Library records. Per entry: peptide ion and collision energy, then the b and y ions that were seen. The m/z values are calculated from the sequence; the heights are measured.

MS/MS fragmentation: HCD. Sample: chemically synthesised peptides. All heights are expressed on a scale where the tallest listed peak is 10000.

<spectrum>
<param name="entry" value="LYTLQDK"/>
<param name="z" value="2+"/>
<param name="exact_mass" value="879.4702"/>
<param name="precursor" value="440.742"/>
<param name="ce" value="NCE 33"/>
<mass_to_charge>147.1128 262.1397 277.1547 378.2024 390.1983 503.2824 604.3301 767.3934</mass_to_charge>
<i>2422 4314 1255 293 3801 3638 10000 4363</i>
<assignment>"y1" "y2" "b2" "b3" "y3" "y4" "y5" "y6"</assignment>
</spectrum>

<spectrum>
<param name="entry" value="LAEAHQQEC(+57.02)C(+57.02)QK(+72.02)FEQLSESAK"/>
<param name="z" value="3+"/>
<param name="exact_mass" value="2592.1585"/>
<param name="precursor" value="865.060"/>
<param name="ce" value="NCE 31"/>
<mass_to_charge>147.1128 185.1284 218.1499 261.1319 305.1819 314.1711 434.2245 446.2245 454.2170 522.2671 634.3406 650.3256 762.3992 763.8614 843.8767 891.4418 907.4268 916.3906 972.4273 1038.5103 1140.5046 1238.6263 1240.5444 1366.6849</mass_to_charge>
<i>6699 2561 1885 534 3074 1594 2695 340 2032 1449 2502 4001 5615 5288 835 7114 1081 1671 641 10000 3069 523 823 421</i>
<assignment>"y1" "b2" "y2" "y5^2+" "y3" "b3" "y4" "y8^2+" "b8^2+" "b5" "y6" "b6" "y7" "y12^2+" "y13^2+" "y8" "b8" "b14^2+" "y15^2+" "y9" "y18^2+" "y10" "y20^2+" "y11"</assignment>
</spectrum>

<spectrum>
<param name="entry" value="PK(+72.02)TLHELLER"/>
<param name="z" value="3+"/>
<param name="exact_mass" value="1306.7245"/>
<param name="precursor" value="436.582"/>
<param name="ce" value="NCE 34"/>
<mass_to_charge>175.1190 209.1264 298.1761 304.1616 325.1870 389.7083 398.7192 399.2238 417.2456 446.2504 455.2613 505.7851 512.3079 530.3297 605.8431 649.3668 659.3723 778.4094 796.4312 909.5153 1010.5629</mass_to_charge>
<i>7866 237 3169 1835 4463 2725 3699 6685 4993 471 349 804 4585 7603 1493 1057 10000 384 3330 1324 698</i>
<assignment>"y1" "y3^2+" "b2" "y2" "b5^2+" "b6^2+" "y6^2+" "b3" "y3" "b7^2+" "y7^2+" "y8^2+" "b4" "y4" "y9^2+" "b5" "y5" "b6" "y6" "y7" "y8"</assignment>
</spectrum>

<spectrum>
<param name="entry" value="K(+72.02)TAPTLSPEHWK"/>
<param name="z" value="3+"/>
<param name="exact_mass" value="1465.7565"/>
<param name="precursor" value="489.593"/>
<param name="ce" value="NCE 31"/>
<mass_to_charge>147.1128 235.6292 302.1711 333.1921 348.6768 373.2082 386.2160 392.1928 470.2510 470.2609 499.2587 499.2637 547.7851 567.7931 571.3086 583.3036 599.2936 633.8275 684.3926 696.3464 783.3784 896.4625 997.5101 997.5201 1094.5629 1134.5790</mass_to_charge>
<i>4565 102 1572 1006 3682 4092 1099 4258 3301 3301 457 457 1199 242 3794 1646 1931 44 1364 10000 2649 509 471 471 693 75</i>
<assignment>"y1" "y3^2+" "b2" "y2" "y5^2+" "b3" "b7^2+" "y6^2+" "y3" "b4" "y8^2+" "b9^2+" "y9^2+" "b10^2+" "b5" "y10^2+" "y4" "y11^2+" "b6" "y5" "y6" "y7" "y8" "b9" "y9" "b10"</assignment>
</spectrum>

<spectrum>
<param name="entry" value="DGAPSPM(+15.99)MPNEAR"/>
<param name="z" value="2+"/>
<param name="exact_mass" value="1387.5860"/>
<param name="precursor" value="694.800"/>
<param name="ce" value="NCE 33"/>
<mass_to_charge>173.0557 175.1190 244.0928 246.1561 341.1456 375.1987 428.1776 432.6888 481.2151 489.2416 524.7311 525.2303 573.2575 586.2944 608.7761 717.3348 803.3062 864.3702 900.3590 961.4230 1048.4551 1145.5078</mass_to_charge>
<i>2418 1454 1013 1229 284 111 154 174 10000 149 912 309 1865 4446 232 2966 69 1004 90 3494 1267 2184</i>
<assignment>"b2" "y1" "b3" "y2" "b4" "y3" "b5" "y7^2+" "y8^2+" "y4" "y9^2+" "b6" "y10^2+" "y5" "y11^2+" "y6" "b8" "y7" "b9" "y8" "y9" "y10"</assignment>
</spectrum>

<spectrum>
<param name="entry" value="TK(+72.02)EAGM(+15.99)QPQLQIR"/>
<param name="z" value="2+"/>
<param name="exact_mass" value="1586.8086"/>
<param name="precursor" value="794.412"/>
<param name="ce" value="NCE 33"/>
<mass_to_charge>175.1190 288.2030 302.1711 416.2616 431.2137 529.3456 754.4570 882.5156 1086.5724 1157.6095 1286.6521</mass_to_charge>
<i>10000 4871 4043 1287 2500 547 5332 831 1302 1481 1525</i>
<assignment>"y1" "y2" "b2" "y3" "b3" "y4" "y6" "y7" "y9" "y10" "y11"</assignment>
</spectrum>

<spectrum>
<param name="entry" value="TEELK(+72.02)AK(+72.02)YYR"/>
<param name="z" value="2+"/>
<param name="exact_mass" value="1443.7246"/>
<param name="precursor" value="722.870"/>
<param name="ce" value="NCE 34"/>
<mass_to_charge>175.1190 231.0975 338.1823 360.1401 473.2242 486.7611 501.2456 701.3617 772.3988 972.5149 1085.5990 1214.6416</mass_to_charge>
<i>3538 5288 1663 4441 871 1102 2539 4062 10000 8042 5459 5396</i>
<assignment>"y1" "b2" "y2" "b3" "b4" "y6^2+" "y3" "y4" "y5" "y6" "y7" "y8"</assignment>
</spectrum>

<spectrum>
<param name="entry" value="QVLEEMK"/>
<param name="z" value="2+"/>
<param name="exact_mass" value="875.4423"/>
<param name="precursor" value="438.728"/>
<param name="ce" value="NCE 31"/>
<mass_to_charge>147.1128 228.1343 278.1533 325.1649 341.2183 374.6991 407.1959 536.2385 599.3035 649.3225 730.3440 748.3909</mass_to_charge>
<i>10000 7246 3975 1453 1660 101 1901 2991 24 4502 136 388</i>
<assignment>"y1" "b2" "y2" "y5^2+" "b3" "y6^2+" "y3" "y4" "b5" "y5" "b6" "y6"</assignment>
</spectrum>